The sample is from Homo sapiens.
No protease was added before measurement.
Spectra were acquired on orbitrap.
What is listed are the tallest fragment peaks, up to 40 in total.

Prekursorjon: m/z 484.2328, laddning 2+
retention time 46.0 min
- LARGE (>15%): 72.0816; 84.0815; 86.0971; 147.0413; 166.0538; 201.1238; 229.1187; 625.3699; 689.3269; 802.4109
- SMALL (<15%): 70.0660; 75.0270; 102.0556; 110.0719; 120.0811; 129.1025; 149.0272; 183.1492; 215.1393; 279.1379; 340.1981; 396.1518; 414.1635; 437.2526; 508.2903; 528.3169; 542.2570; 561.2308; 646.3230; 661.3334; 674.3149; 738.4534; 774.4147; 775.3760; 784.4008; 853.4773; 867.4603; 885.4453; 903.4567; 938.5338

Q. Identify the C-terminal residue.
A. Methionine, written M.

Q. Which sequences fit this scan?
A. KPGGSDFLM(+15.99) (confidence 0.99)

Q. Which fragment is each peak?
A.
m/z 70.07: imm. P
m/z 84.08: imm. K-NH3
m/z 86.10: imm. L/I
m/z 102.06: y1-CH4SO
m/z 120.08: imm. F
m/z 166.05: y1
m/z 215.14: y2-CH4SO
m/z 279.14: y2
m/z 340.20: b4
m/z 414.16: int. PGGSD
m/z 542.26: b6
m/z 561.23: int. PGGSDF
m/z 661.33: a7
m/z 689.33: b7
m/z 774.41: a8
m/z 784.40: b8-H2O
m/z 802.41: b8

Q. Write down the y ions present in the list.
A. y1 and y2.